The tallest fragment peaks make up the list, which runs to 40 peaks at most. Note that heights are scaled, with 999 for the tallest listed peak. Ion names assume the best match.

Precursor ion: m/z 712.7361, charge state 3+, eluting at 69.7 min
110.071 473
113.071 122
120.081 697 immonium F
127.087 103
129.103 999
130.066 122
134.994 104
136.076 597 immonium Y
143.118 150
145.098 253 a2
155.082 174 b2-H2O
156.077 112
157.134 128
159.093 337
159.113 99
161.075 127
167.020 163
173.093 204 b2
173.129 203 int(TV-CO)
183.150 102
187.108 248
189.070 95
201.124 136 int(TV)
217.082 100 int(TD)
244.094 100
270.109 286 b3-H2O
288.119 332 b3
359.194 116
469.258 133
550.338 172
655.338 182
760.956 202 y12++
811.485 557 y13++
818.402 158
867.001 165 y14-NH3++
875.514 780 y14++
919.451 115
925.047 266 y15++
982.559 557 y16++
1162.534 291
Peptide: ATDVQTVAQRLKFRLNLY (confidence 0.90)
PTMs: none | Chemical formula: C96H158N28O27 | Calculated monoisotopic mass: 2135.1851 Da | Intensity explained: 54% | Bonds covered: 5 of 17 | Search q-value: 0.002 | Protein match: Proteasome subunit beta type-3 (PSMB3, P49720) | Protein's organism: Homo sapiens

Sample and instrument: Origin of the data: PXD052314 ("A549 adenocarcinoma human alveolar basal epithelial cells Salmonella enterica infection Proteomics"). Organisms in this study: Escherichia coli and Homo sapiens. Sample details: strain: A549; material: cells. Keep in mind that nobody digested this sample with a protease before measuring it. Precursors were fragmented using HCD; instrument: Orbitrap Exploris 480.